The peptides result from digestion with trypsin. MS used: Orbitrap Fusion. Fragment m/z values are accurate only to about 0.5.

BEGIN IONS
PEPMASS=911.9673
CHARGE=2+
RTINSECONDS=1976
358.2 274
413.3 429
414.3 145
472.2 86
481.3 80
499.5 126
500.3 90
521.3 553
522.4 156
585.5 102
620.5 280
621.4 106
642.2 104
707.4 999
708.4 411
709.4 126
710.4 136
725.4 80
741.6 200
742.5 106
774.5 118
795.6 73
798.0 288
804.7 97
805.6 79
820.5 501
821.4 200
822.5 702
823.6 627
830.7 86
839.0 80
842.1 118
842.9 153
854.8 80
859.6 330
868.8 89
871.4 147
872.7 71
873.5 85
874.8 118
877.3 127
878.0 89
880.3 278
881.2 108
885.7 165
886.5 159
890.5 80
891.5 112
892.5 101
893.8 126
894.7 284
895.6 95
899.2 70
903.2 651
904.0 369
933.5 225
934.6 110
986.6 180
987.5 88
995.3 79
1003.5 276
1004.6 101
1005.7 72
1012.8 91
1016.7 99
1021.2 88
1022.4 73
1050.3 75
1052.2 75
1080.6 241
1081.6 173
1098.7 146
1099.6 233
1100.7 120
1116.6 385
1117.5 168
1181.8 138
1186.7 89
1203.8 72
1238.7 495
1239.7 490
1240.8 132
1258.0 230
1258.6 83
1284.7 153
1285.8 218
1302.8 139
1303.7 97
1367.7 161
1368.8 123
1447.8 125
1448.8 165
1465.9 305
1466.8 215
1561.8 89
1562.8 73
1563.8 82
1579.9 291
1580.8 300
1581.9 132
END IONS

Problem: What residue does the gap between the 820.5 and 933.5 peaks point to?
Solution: It works out to 113.0, which fits leucine or isoleucine (L/I) (residue mass 113.1).

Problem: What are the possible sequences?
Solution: LDLNEGTM[Oxidation]ILSVYNPK, very strong

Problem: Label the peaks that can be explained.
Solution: 358.2 = y3; 521.3 = y4; 522.4 = y4 13C; 585.5 = b5; 620.5 = y5; 621.4 = y5 13C; 707.4 = y6; 708.4 = y6 13C; 725.4 = b7-H2O; 741.6 = y13(2+); 798.0 = y14(2+); 820.5 = y7; 821.4 = y7 13C; 873.5 = b8-NH3; 890.5 = b8; 903.2 = precursor-H2O(2+); 933.5 = y8; 934.6 = y8 13C; 986.6 = b9-NH3; 987.5 = b9-NH3 13C; 1003.5 = b9; 1004.6 = b9 13C; 1080.6 = y9; 1081.6 = y9 13C; 1098.7 = b10-H2O; 1099.6 = b10-NH3; 1100.7 = b10-NH3 13C; 1116.6 = b10; 1117.5 = b10 13C; 1181.8 = y10; 1186.7 = b11-NH3; 1203.8 = b11; 1238.7 = y11; 1284.7 = b12-H2O; 1285.8 = b12-NH3; 1302.8 = b12; 1303.7 = b12 13C; 1367.7 = y12; 1368.8 = y12 13C; 1447.8 = b13-H2O; 1448.8 = b13-NH3; 1465.9 = b13; 1466.8 = b13 13C; 1561.8 = b14-H2O; 1579.9 = b14; 1580.8 = b14 13C

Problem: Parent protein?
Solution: Uncharacterized protein (B2M23_12640, A0AAC9QVF2), residues 55 to 70 (not unique: other genes encoding it, 2).

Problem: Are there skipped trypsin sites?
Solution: None present.

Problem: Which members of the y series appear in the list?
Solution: y3, y4, y5, y6, y7, y8, y9, y10, y11, y12, y13 and y14.

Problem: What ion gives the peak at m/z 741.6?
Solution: You are looking at y13(2+) at m/z 741.6, which corresponds to the last 13 residues (NEGTMILSVYNPK), charge 2+.